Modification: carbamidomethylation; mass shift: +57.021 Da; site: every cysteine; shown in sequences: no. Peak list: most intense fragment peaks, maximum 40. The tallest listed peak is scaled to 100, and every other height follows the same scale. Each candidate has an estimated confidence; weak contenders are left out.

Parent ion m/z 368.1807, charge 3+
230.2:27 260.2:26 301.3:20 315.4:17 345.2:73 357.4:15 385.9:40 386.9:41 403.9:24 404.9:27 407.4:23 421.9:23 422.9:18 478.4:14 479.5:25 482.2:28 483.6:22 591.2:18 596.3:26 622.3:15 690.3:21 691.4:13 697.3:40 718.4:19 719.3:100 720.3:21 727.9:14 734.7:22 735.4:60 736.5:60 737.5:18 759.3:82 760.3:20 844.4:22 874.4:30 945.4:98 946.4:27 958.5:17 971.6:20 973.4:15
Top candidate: ELFTNHDAR
Certainty: very high, 99%
Modifications: none
Elemental formula: C47H71N15O16
Precursor mass error: -0.0 ppm
Explained intensity: 41%
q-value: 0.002
Source protein: Breast cancer anti-estrogen resistance protein 3 homolog (Bcar3, Q9QZK2)
Species: Mus musculus
Observed mass: 1101.520 Da
Assigned peaks:
945.4  c8
759.3  c6
345.2  z3
697.3  z6
874.4  c7
482.2  z4
230.2  z2
260.2  c2
596.3  z5
479.5  z8^2
407.4  c3
844.4  z7
622.3  c5

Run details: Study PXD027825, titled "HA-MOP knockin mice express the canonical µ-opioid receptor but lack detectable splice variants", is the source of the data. Taxonomy: Mus musculus. Sample conditions: material: brain HA immunoprecipitate, HA-MOP gel band; genotype: HA-MOP knock-in (HA-tagged Oprm1); treatment: etonitazene; dose: 30 µg/kg i.p; time: 30 min; extract: anti-HA immunoprecipitation, in-gel tryptic digest. The proteins were cleaved with trypsin. Mass spectrometer: LTQ Orbitrap Velos. Fragmentation method: ETD. Expect fragment mass errors of up to 0.5 m/z.